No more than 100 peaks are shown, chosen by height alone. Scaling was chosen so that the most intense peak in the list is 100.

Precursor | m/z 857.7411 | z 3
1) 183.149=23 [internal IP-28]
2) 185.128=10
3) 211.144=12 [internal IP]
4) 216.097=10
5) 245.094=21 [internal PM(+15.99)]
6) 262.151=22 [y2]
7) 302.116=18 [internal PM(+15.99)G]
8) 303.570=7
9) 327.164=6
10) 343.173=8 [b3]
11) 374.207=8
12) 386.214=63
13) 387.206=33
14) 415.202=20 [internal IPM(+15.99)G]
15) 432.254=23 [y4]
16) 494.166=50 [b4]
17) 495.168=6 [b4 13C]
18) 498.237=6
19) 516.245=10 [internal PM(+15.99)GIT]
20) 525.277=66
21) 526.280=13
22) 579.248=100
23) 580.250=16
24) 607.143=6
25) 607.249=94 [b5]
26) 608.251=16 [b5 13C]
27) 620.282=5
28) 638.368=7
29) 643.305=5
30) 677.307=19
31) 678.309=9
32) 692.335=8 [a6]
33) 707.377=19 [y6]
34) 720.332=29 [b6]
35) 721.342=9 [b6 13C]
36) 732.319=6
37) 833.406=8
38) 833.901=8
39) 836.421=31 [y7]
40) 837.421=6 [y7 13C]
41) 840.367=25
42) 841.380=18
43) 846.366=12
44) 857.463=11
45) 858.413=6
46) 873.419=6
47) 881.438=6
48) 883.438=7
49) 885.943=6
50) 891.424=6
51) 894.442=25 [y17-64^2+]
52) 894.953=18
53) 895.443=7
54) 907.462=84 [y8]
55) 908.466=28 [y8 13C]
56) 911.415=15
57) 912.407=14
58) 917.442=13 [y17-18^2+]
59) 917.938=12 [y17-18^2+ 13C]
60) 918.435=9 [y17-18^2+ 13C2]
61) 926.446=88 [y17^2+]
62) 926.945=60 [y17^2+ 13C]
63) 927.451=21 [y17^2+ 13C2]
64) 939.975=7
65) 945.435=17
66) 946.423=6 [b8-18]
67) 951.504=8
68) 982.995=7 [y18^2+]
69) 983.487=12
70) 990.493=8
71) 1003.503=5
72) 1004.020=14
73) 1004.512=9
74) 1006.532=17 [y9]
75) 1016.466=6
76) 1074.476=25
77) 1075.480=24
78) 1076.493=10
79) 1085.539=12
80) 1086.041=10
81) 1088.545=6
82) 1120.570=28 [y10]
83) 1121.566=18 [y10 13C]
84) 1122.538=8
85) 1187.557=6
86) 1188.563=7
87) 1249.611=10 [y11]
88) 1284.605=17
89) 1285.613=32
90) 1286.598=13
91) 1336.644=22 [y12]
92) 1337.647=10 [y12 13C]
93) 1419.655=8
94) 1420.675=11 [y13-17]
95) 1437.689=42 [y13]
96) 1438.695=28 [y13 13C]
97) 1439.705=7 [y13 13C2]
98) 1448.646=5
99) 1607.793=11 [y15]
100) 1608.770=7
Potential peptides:
  ARDC(+47.98)LIPM(+15.99)GITSENVAEQFGISR (high)
PTMs: trioxidation on C4 and oxidation on M8; Chemical formula: C106H175N31O39S2; Calculated mass: 2570.2105 Da; Precursor mass error: -3.5 ppm; Explained intensity: 54%; Cleavages seen: 15 of 22; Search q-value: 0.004; Organism: Bos taurus; Order not shown by the fragments: A1-D3, P7-M8, G9-I10, Q18-F19, G20-I21, S22-R23

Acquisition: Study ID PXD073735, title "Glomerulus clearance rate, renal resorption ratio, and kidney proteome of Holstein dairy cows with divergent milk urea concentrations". The biological material was derived from Bos taurus. Experimental condition: strain: German Holstein; material: kidney cortex and medulla; medium: total mixed ration, 15% crude protein. The digesting enzyme was trypsin. Mass spectrometer: Q Exactive HF.